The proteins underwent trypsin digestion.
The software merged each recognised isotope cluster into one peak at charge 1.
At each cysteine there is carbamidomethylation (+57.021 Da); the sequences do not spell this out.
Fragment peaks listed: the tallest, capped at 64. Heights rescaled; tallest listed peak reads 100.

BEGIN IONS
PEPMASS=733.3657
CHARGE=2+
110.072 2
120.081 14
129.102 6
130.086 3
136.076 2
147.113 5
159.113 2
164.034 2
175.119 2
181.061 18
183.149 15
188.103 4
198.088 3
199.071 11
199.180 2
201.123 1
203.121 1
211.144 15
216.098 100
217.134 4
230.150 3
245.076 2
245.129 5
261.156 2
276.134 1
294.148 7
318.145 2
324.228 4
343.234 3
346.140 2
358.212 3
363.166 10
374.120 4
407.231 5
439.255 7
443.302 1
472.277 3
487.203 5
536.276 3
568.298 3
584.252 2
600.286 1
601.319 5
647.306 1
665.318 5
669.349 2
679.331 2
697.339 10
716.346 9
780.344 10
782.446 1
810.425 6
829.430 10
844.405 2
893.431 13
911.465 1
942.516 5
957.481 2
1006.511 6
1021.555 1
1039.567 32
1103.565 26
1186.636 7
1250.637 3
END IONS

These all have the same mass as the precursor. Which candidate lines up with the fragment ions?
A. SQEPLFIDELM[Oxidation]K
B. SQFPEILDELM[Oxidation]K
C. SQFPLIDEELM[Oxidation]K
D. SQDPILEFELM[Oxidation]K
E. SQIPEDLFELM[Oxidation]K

Answer C: SQFPLIDEELM[Oxidation]K. Number of matched b and y ions: 7 for A, 9 for B, 12 for C, 7 for D and 7 for E.

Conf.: 0.99
Fragment annotation:
  120.081 imm F
  129.102 y1-18
  130.086 y1-17
  147.113 y1
  183.149 internal-PL-28
  188.103 a2
  198.088 b2-18
  199.071 b2-17
  211.144 internal-PL
  216.098 b2
  217.134 internal-FP-28
  230.150 y2-64
  245.076 internal-DE
  245.129 internal-FP
  276.134 internal-QF
  294.148 y2
  324.228 internal-PLI
  343.234 y3-64
  346.140 b3-17
  358.212 internal-FPL
  363.166 b3
  374.120 internal-DEE
  407.231 y3
  439.255 internal-PLID
  472.277 y4-64
  487.203 internal-IDEE
  536.276 y4
  568.298 internal-PLIDE
  601.319 y5-64
  647.306 y5-18
  665.318 y5
  697.339 internal-PLIDEE
  716.346 y6-64
  780.344 y6
  829.430 y7-64
  893.431 y7
  942.516 y8-64
  1006.511 y8
  1039.567 y9-64
  1103.565 y9
  1186.636 y10-64
  1250.637 y10